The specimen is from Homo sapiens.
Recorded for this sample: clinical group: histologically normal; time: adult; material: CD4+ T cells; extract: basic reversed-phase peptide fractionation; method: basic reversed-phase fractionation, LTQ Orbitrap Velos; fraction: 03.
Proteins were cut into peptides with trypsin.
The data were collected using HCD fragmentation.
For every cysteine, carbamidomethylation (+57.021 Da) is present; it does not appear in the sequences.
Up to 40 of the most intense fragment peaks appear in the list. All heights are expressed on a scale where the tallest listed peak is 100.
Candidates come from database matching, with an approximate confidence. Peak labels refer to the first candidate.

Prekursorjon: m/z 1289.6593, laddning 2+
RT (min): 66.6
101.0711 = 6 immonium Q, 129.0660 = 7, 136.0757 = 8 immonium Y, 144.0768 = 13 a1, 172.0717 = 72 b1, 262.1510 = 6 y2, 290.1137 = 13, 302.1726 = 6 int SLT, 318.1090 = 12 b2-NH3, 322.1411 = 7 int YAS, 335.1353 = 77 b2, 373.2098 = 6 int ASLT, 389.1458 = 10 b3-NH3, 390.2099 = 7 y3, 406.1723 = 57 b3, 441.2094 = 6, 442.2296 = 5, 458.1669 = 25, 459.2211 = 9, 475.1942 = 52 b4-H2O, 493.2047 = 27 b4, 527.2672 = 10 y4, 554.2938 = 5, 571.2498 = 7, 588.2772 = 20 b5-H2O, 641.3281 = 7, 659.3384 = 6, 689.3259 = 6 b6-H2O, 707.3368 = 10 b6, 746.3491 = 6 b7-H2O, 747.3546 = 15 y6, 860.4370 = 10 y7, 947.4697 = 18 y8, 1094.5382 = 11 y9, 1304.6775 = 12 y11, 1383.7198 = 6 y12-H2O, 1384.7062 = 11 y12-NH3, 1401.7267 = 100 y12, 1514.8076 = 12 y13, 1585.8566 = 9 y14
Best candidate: [+43.0058]-QYASLTGTQALPPLFSLGYHQSR, confident, 99%
Elemental formula: C116H176N32O35; Bonds covered: 16 of 22; Protein: Neutral alpha-glucosidase AB (GANAB, Q14697); Protein's organism: Homo sapiens; Neutral mass: 2577.304 Da; Residues whose order the peaks leave open: L5-T6, G7-Q9, P13-L14, G18-Y19, S22-R23